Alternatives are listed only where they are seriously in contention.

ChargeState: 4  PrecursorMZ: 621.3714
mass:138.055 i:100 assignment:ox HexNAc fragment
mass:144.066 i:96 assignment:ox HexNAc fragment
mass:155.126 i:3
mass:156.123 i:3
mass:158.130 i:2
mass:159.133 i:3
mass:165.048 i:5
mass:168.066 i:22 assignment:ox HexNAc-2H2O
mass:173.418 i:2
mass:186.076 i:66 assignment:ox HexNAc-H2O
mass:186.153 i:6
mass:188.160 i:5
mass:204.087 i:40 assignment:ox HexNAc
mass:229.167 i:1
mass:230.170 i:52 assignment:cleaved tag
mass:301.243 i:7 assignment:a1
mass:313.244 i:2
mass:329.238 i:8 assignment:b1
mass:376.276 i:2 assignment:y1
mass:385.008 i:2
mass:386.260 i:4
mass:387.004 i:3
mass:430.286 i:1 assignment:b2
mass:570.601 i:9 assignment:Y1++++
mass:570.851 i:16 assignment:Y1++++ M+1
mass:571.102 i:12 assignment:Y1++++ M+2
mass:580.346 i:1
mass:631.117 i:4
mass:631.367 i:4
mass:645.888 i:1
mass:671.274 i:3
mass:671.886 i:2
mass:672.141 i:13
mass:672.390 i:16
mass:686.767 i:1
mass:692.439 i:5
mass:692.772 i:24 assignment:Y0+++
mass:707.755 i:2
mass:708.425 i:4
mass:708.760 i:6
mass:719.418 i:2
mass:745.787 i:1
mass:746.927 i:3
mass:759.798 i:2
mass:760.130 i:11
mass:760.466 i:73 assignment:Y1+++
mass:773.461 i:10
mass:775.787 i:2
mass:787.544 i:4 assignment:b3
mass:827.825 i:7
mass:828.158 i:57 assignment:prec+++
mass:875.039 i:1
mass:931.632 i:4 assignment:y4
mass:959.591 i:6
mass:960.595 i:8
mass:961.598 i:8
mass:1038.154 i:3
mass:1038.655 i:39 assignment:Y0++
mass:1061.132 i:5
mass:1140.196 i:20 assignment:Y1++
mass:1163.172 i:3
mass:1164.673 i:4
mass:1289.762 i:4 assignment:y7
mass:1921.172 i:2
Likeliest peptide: [+229.1629]-VTK[+229.1629]PC[+57.0215]TPK[+229.1629]TK[+229.1629] + O-linked sugar of composition HexNAc2 (+406.159 Da) (site open)
Estimated confidence: 0.90

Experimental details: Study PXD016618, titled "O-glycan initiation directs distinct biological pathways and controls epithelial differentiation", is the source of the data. Sample origin: Homo sapiens. Conditions of this sample: run type: fraction series; strain: HaCaT; material: keratinocyte cell line; extract: Jacalin lectin enriched desialylated O-glycopeptides; method: TMT10plex, Orbitrap Fusion, HCD/ETD; mixed conditions: wild type, GALNT1 knockout, GALNT2 knockout, GALNT3 knockout (three clones each); fraction: high pH fraction 8. Proteins were cut into peptides with trypsin.